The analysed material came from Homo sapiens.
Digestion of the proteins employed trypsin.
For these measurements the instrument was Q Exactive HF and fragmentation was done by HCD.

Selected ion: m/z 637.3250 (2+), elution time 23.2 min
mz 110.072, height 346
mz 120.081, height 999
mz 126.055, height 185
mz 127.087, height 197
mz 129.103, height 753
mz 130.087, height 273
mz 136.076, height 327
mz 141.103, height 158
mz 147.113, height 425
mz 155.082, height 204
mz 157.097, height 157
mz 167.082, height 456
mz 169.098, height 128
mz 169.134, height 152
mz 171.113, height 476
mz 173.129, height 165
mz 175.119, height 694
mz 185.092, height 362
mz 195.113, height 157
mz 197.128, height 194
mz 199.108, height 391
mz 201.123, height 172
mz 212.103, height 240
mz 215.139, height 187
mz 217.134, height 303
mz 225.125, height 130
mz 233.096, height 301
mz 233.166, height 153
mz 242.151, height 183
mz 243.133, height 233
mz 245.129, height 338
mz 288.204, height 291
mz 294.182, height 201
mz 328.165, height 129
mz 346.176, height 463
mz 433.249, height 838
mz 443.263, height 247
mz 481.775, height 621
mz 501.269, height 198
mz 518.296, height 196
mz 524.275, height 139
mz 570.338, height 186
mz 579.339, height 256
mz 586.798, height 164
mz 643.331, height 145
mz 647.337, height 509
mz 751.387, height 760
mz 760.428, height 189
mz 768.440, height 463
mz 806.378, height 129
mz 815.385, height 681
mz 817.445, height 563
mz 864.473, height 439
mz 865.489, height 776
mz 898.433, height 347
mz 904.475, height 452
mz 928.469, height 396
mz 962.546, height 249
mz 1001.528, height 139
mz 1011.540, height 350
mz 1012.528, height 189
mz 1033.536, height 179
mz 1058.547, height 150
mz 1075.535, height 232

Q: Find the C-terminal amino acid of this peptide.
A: Arginine (R)

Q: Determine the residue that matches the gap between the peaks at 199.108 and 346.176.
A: Gap of 147.068 observed, consistent with residue mass 147.068 for phenylalanine (F).

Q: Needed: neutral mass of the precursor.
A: Neutral mass: 1272.635 Da; formula: (m/z − 1.00728) × 2.

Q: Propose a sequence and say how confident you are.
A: {"TPFLGDM[+15.9949]AHIR": 0.99}

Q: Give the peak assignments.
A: 120.081 [imm(F)]; 751.387 [y7-64]; 175.119 [y1]; 815.385 [y7]; 171.113 [a2]; 346.176 [b3]; 864.473 [y8-64]; 928.469 [y8]; 199.108 [b2]; 1011.540 [y9-64]; 110.072 [imm(H)]; 288.204 [y2]; 579.339 [y5-64]; 1075.535 [y9]; 586.798 [y10^2+]; 643.331 [y5]; 328.165 [b3-18]

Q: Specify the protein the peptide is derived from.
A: 5'-nucleotidase domain-containing protein 2 (NT5DC2, Q9H857), residues 510 to 520.